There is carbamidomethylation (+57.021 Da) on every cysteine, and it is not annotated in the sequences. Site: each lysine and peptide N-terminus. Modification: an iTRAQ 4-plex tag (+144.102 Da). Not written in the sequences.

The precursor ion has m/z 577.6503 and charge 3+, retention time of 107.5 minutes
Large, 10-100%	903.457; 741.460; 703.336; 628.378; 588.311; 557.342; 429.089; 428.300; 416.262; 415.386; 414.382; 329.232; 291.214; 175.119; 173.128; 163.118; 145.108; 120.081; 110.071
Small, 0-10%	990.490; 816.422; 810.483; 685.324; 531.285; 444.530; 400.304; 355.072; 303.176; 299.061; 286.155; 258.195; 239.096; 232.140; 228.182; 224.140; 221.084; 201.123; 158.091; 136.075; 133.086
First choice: LAVEALSSLDGDLAGR [almost certain, 99%]
Molecular formula: C71[13C]3H127N20[15N]O26; Monoisotopic mass: 1729.9332 Da; Bonds covered: 15 of 15; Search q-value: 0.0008; Protein: Creatine kinase B-type (CKB, P12277); Residues: 157-172; Residues the ladder does not order: none
Fragment annotation:
145.108  tag ion
158.091  y(1)-NH3
173.128  int. LS-CO
175.119  y(1)
201.123  int. LS
232.140  y(2)
258.195  b(1)
286.155  y(3)-NH3
303.176  y(3)
329.232  b(2)
400.304  a(3)
416.262  y(4)
428.300  b(3)
531.285  y(5)
557.342  b(4)
588.311  y(6)
628.378  b(5)
685.324  y(7)-H2O
703.336  y(7)
741.460  b(6)
810.483  b(7)-H2O
816.422  y(8)
903.457  y(9)
990.490  y(10)

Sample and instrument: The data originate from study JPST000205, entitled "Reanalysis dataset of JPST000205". The sample under study is from Homo sapiens. Quantitative proteomics comparing a metastatic clone of the colorectal cancer cell line HCT116 with its non-metastatic parent clone. Samples were iTRAQ 4-plex labelled (metastatic: 116/117. The sample: strain: HCT116; material: cells; health: colorectal cancer; itraq mix: metastatic clone (116, 117) vs non-metastatic parent clone (114, 115). The proteins had been digested by trypsin. The experiment used LTQ Orbitrap Velos as its mass spectrometer.